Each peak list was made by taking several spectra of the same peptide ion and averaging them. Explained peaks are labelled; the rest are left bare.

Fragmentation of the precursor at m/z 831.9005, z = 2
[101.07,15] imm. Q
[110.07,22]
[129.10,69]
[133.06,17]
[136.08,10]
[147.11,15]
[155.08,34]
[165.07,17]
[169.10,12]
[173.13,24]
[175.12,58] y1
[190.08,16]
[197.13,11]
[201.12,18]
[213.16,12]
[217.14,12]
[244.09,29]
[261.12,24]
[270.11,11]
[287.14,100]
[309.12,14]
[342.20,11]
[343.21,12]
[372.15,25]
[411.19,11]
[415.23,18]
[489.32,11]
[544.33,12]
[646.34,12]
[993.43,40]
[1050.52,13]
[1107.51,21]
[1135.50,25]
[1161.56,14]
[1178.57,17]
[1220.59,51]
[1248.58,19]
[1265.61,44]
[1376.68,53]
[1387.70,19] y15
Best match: M(+15.99)QPASEGTGIIAGGAMR
ID confidence: 55%
Also possible: MQPASEGTGIIAGGAM(+15.99)R, probability 5%
Too few site-determining ions to place the modification firmly.

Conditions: The biological material was derived from Escherichia coli. Peptides were fragmented with HCD.